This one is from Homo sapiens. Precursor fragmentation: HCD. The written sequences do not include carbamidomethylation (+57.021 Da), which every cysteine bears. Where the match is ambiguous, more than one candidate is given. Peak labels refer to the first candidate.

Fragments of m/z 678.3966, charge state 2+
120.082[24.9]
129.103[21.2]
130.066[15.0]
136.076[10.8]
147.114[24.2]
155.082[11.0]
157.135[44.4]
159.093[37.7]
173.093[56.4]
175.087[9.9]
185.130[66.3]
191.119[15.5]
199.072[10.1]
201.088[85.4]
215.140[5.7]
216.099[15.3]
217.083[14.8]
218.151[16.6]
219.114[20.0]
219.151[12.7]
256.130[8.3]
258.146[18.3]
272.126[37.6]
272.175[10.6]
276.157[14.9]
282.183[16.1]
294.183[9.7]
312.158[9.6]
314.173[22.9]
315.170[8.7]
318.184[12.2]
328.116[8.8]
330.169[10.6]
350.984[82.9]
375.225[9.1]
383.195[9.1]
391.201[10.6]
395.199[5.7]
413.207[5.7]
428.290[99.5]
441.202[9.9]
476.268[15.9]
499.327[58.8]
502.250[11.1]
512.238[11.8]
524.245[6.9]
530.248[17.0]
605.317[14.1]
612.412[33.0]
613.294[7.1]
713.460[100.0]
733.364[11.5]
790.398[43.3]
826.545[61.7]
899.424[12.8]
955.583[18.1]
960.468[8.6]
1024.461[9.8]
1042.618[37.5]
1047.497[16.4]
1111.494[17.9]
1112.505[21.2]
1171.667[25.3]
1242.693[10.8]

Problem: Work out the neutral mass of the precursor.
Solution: It is 1354.779 Da, since (m/z − 1.00728) × 2 gives that value.

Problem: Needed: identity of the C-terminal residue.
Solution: K, lysine.

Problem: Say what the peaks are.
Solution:
147.114 y1 +K
218.151 y2 +A
428.290 y4 +PL
499.327 y5 +A
612.412 y6 +I
713.460 y7 +T
826.545 y8 +I
955.583 y9 +E
1042.618 y10 +S
1171.667 y11 +E
1242.693 y12 +A
185.130 b2 +LA
314.173 b3 +E
530.248 b5 +SE
129.103 y1-H2O
383.195 b4-H2O
512.238 b5-H2O
157.135 a2
502.250 a5
199.072 int ES-H2O
215.140 int IT
217.083 int ES
282.183 int IAP
312.158 int SEI-H2O
330.169 int SEI

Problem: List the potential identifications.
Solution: LAESEITIAPLAK (confidence 0.99)
Probably co-isolated: AEAFVNTWSSM(ox)GQETVEK, 3+, precursor 677.32. Ions: b2 201.088, b3 272.126, y2 276.157, y3 375.225, y5 605.317, y7 790.398, y9 1024.461, y10 1111.494